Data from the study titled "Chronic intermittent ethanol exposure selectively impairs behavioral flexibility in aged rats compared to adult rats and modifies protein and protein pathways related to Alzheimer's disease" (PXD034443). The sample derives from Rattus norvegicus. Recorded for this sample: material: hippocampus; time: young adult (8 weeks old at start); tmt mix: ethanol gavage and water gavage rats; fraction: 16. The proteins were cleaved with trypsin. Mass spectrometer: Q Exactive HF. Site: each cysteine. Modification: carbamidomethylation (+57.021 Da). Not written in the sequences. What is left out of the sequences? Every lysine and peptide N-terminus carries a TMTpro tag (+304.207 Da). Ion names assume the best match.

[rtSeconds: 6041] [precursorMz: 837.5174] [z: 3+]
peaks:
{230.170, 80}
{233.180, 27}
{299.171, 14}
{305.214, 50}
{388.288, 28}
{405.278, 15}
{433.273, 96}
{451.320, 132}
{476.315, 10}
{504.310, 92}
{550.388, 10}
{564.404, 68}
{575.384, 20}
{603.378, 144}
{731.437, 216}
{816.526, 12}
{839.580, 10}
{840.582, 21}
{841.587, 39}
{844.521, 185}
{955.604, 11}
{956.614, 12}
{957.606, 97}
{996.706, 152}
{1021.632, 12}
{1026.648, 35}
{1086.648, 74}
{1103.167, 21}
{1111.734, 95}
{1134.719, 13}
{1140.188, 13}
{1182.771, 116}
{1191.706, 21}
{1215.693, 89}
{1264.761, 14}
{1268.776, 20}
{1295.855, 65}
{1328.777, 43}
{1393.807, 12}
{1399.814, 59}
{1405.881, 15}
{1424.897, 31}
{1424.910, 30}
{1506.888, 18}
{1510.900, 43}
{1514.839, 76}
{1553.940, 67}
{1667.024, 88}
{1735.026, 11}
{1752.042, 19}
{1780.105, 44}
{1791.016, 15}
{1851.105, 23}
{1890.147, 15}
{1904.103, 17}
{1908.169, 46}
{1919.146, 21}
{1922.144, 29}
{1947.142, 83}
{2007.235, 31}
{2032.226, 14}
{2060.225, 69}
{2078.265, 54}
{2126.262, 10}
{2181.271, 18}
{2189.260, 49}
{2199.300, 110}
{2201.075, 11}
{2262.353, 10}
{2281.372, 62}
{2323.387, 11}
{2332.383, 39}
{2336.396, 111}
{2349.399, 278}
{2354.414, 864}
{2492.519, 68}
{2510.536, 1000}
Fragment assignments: 451.320: y1; 564.404: y2; 996.706: y3; 1111.734: y4; 1182.771: y5; 1295.855: y6; 1424.897: y7; 1553.940: y8; 1667.024: y9; 1780.105: y10; 1908.169: y11; 2007.235: y12; 2078.265: y13; 433.273: b1; 504.310: b2; 603.378: b3; 731.437: b4; 844.521: b5; 957.606: b6; 1086.648: b7; 1215.693: b8; 1328.777: b9; 1399.814: b10; 1514.839: b11; 1947.142: b12; 2060.225: b13; 1890.147: y11-H2O; 405.278: a1; 476.315: a2; 575.384: a3; 816.526: a5; 1919.146: a12; 2032.226: a13; 2510.536: parent; 299.171: AVQ internal; 305.214: intact tag
Proposed sequence: QAVQILEELADKLK
ID confidence: 0.99
Runners-up: n/a
Mods: only the fixed ones | Chemical formula: C95[13C]21H199N21[15N]6O32 | Calculated mass: 2509.5301 Da | Explained intensity: 61% | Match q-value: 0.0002 | Source protein: Endophilin-A2 (Sh3gl1, O35964) | Residues: 228-241